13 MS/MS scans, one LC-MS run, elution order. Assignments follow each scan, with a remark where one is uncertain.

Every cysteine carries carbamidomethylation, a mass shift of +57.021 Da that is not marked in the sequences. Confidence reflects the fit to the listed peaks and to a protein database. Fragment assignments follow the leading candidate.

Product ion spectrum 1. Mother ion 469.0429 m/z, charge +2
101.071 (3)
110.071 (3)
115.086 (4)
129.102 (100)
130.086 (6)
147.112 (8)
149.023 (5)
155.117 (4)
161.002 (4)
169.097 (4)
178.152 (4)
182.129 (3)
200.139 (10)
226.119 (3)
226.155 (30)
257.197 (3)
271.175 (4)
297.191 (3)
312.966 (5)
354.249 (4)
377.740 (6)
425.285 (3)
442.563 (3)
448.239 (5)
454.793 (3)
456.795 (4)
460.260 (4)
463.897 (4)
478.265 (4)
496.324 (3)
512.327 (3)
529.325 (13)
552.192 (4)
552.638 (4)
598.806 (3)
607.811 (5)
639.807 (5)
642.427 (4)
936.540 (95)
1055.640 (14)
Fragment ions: nothing assigned
Peptide call: none found

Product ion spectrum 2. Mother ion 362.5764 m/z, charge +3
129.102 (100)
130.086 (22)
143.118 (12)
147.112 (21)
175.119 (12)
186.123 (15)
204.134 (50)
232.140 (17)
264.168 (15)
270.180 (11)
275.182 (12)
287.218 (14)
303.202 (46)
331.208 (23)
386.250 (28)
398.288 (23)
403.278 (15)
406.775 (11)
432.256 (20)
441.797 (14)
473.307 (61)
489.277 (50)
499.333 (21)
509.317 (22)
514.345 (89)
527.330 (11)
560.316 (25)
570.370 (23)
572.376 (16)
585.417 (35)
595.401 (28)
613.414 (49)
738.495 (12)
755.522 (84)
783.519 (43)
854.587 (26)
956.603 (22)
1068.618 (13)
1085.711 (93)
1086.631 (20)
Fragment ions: 147.112 = y1; 204.134 = y2; 303.202 = y3; 473.307 = y5; 572.376 = y6; 386.250 = b3; 514.345 = b4; 613.414 = b5; 783.519 = b7; 441.797 = b8^2+; 129.102 = y1-H2O; 130.086 = y1-NH3; 186.123 = y2-H2O; 595.401 = b5-H2O; 585.417 = a5; 755.522 = a7; 1085.711 = precursor; 270.180 = int(VGI)
Peptide call: RTKKVGIVGK
Confidence: high, 99%
Mods: none

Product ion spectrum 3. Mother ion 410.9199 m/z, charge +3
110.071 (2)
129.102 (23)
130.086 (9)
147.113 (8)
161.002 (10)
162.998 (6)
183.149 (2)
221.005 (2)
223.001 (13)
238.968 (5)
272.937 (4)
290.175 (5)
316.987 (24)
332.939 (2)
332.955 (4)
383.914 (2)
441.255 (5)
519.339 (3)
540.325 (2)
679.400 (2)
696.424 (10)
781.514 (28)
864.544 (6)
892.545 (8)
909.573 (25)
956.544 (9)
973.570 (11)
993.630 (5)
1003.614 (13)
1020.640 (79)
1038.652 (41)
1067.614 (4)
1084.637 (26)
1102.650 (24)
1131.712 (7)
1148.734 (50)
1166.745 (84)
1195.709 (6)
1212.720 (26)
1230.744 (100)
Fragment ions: nothing assigned
Peptide call: no peptide assigned

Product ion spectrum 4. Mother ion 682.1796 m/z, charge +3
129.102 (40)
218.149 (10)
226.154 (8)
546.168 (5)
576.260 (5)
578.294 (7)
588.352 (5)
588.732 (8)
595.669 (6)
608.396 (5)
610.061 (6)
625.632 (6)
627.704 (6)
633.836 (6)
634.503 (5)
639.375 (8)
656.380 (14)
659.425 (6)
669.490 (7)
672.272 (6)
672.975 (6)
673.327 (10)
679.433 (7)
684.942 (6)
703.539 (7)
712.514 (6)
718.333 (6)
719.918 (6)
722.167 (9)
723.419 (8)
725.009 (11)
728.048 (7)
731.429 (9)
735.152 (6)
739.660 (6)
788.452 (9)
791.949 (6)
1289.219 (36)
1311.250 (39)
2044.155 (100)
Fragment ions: nothing assigned
Peptide call: no peptide assigned

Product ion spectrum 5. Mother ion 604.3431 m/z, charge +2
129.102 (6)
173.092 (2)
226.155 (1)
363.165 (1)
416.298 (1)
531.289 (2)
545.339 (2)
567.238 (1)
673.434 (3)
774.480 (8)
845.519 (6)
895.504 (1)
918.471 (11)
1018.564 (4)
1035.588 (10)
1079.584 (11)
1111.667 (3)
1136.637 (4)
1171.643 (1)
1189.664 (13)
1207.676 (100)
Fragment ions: nothing assigned
Peptide call: unassigned

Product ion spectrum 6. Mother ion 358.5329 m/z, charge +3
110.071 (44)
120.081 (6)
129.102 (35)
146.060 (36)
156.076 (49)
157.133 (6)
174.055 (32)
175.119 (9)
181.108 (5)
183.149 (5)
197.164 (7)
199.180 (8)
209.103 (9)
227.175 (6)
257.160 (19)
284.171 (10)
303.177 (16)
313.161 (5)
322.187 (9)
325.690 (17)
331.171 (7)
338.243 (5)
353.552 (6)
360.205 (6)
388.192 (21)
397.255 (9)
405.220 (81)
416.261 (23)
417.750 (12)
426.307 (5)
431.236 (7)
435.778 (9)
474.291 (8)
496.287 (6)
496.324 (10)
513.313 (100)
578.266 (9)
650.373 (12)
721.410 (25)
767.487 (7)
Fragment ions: nothing assigned
Peptide call: none found

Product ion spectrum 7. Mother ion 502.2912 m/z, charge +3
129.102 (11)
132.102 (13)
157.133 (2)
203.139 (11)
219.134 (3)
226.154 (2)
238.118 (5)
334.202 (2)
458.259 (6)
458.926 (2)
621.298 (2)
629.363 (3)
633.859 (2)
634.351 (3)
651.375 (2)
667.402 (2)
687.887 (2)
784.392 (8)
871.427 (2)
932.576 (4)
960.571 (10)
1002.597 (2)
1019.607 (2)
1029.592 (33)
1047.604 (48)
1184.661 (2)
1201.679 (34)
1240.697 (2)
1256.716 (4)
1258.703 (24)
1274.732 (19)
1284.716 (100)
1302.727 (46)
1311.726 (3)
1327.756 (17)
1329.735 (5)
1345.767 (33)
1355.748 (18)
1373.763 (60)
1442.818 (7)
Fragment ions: nothing assigned
Peptide call: none found

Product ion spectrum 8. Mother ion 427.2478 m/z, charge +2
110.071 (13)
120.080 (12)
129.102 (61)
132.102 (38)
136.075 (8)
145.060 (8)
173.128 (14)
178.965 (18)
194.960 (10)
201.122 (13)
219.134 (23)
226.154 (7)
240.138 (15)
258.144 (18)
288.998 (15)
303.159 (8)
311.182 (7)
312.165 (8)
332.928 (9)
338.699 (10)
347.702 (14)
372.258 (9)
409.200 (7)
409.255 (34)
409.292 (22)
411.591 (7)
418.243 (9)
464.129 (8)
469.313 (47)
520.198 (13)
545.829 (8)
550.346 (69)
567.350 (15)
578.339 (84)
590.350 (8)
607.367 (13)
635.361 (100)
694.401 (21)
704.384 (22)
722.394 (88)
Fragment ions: 132.102 = y1; 219.134 = y2; 311.182 = b3; 240.138 = b5^2+; 578.339 = b6; 635.361 = b7; 722.394 = b8; 201.122 = y2-H2O; 258.144 = y3-H2O; 704.384 = b8-H2O; 550.346 = a6; 607.367 = a7; 694.401 = a8; 418.243 = precursor-H2O^2+; 145.060 = int(GS)
Peptide call: GPRAPVGSI
Confidence: fairly high, 95%
Mods: none

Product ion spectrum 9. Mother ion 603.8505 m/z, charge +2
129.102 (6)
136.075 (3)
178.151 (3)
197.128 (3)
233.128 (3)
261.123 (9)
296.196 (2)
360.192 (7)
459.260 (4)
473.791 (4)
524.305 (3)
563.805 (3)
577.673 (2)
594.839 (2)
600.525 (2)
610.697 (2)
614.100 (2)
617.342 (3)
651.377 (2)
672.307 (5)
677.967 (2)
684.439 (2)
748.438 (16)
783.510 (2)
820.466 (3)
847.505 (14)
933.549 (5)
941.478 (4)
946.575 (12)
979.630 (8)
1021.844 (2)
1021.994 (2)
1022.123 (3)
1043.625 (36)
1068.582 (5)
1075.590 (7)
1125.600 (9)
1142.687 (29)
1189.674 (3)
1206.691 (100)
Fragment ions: 748.438 = y7; 847.505 = y8; 946.575 = y9; 473.791 = y9^2+; 1043.625 = y10; 261.123 = b2; 360.192 = b3; 459.260 = b4; 1075.590 = b10; 684.439 = y7-CH4SO; 783.510 = y8-CH4SO; 979.630 = y10-CH4SO; 233.128 = a2; 594.839 = precursor-H2O^2+; 1206.691 = precursor; 296.196 = int(PVV); 136.075 = Imm-Y
Peptide call: YPVVGGKKM(ox)VL
Confidence: fairly high, 95%
Mods: oxidation on M9

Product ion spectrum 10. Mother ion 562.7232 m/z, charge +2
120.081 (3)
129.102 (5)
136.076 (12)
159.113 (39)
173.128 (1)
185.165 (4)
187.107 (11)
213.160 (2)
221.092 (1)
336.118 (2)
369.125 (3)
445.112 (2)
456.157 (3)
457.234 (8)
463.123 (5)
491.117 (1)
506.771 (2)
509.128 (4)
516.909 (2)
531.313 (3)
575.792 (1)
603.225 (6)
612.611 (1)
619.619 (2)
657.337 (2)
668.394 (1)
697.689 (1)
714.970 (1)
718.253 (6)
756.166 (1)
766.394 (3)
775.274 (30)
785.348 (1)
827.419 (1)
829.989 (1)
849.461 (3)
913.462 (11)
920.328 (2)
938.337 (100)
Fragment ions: nothing assigned
Peptide call: no peptide assigned

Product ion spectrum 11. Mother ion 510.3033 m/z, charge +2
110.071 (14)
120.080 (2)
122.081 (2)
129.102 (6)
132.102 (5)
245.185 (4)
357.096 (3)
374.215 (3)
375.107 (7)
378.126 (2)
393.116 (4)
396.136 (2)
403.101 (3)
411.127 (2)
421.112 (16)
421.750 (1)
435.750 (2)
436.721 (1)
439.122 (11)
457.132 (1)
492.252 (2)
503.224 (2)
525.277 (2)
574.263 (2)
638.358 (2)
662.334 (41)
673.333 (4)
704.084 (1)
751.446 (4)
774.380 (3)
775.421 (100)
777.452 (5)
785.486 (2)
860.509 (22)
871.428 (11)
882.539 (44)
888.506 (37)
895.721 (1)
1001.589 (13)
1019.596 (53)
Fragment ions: 132.102 = y1; 245.185 = y2; 785.486 = y7; 882.539 = y8; 662.334 = b6; 775.421 = b7; 888.506 = b8; 435.750 = b8-H2O^2+; 860.509 = a8; 1019.596 = precursor; 525.277 = int(PRVGD); 638.358 = int(PRVGDL); 110.071 = Imm-H
Peptide call: HPRVGDLIL
Confidence: fairly high, 90%
Mods: none

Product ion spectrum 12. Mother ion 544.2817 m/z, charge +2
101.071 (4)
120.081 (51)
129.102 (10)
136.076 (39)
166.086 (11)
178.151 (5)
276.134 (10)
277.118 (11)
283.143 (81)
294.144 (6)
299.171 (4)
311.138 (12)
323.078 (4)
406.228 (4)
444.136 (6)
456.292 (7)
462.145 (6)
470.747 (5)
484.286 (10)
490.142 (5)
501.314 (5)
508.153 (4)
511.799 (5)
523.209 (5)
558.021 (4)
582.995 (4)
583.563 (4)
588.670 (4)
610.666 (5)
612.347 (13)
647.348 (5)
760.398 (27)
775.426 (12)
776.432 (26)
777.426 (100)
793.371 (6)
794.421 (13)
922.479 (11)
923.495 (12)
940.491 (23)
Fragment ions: 166.086 = y1; 294.144 = y2; 777.426 = y7; 940.491 = y8; 470.747 = y8^2+; 311.138 = b2; 794.421 = b7; 922.479 = b8; 276.134 = y2-H2O; 277.118 = y2-NH3; 760.398 = y7-NH3; 283.143 = a2; 299.171 = int(QGI); 101.071 = Imm-Q; 120.081 = Imm-F; 136.076 = Imm-Y
Peptide call: FYGKQGIQF
Confidence: fairly high, 85%
Other candidates: other (very low, 15%)
Mods: none

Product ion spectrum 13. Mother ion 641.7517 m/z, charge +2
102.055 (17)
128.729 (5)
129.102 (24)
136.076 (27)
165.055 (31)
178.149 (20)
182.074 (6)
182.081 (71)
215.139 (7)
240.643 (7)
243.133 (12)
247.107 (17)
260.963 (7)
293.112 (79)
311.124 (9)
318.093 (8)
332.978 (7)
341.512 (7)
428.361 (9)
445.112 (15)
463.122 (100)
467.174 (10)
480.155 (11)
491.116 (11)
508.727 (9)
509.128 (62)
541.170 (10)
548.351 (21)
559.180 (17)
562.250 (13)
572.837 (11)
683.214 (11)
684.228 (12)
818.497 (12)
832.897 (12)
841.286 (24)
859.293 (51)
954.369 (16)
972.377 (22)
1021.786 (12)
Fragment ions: 182.081 = y1; 311.124 = y2; 215.139 = b2; 972.377 = b8; 293.112 = y2-H2O; 954.369 = b8-H2O; 102.055 = Imm-E; 136.076 = Imm-Y
Peptide call: TIDTSM(ox)FCEY
Confidence: medium, 80%
Other candidates: other (very low, 20%)

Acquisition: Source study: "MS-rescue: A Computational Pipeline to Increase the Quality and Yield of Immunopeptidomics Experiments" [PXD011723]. Biological source: Homo sapiens. Detergent lysis, W6/32 anti-HLA class I immunoprecipitation, acid elution, reversed-phase prefractionation pooled into two fractions (odd/even), nano-UPLC-MS/MS on Orbitrap Fusion Lumos, unspecific cleavage, label-free. Protease digestion: not performed. Note that the instrument was Orbitrap Fusion Lumos.